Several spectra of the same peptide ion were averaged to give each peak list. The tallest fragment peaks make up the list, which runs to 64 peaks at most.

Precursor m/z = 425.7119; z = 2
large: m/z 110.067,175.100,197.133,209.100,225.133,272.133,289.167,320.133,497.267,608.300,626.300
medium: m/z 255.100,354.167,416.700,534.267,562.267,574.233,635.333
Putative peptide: Q[-17.0265]LEAHNR
Probability: 99%
Next best: none close
Chemical formula: C35H55N13O12
Monoisotopic mass: 849.4093 Da
Backbone bonds with an ion: 3 of 6
Organism: Rattus norvegicus
Order not fixed by the main ion series: Q1-L2, A4-H5, N6-R7
Assignments: 289.167 y2; 497.267 y4; 626.300 y5; 225.133 b2; 354.167 b3; 562.267 b5; 272.133 y2-NH3; 608.300 y5-H2O; 197.133 a2; 534.267 a5; 416.700 parent-H2O(2+)

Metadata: This sample is of Rattus norvegicus origin. Precursor fragmentation: CID.